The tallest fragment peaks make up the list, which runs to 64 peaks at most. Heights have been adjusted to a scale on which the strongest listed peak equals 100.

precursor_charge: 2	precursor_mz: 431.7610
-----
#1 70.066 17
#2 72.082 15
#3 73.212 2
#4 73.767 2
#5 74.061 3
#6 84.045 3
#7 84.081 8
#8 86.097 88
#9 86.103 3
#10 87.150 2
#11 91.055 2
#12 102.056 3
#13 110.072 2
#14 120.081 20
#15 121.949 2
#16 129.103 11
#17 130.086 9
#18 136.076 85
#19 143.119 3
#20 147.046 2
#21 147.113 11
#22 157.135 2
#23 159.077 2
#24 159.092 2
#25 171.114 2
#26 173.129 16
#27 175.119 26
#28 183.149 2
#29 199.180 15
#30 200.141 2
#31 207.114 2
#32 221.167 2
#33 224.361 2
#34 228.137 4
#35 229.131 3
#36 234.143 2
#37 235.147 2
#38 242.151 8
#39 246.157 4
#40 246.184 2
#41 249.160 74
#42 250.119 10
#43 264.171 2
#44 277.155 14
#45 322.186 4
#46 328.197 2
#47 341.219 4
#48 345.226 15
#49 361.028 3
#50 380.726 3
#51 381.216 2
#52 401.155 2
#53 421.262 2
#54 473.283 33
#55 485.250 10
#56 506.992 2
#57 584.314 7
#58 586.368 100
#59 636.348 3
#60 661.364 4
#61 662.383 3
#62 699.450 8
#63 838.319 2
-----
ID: YIIQVAR 0.99
Mods: none
Theoretical neutral mass: 861.5072 Da
Error: +0.2 ppm
Bond coverage: 6 of 6
Order taken from the database: none
Fragment matches: {"175.119": "y1+", "246.157": "y2+", "345.226": "y3+", "473.283": "y4+", "586.368": "y5+", "699.450": "y6+", "277.155": "b2+", "229.131": "y2-NH3+", "328.197": "y3-NH3+", "249.160": "a2+", "143.119": "int(VA-CO)", "171.114": "int(VA)", "200.141": "int(QV-CO)", "228.137": "int(QV)", "242.151": "int(IQ)", "341.219": "int(IQV)", "72.082": "imm V", "84.045": "imm Q-NH3", "86.097": "imm L/I", "136.076": "imm Y"}

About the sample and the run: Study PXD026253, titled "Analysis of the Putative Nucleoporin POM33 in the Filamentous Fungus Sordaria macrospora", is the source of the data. Source organism: Sordaria macrospora. Sample conditions: material: mycelium; medium: biomalt maize medium (BMM), liquid; time: 3 days growth; extract: anti-TagRFP-T pulldown, in-gel tryptic digest. Protein cleavage by trypsin. The data come from Q Exactive HF. Peaks come from MaxQuant's processed lists, in which most multiply charged fragments are given as 1+.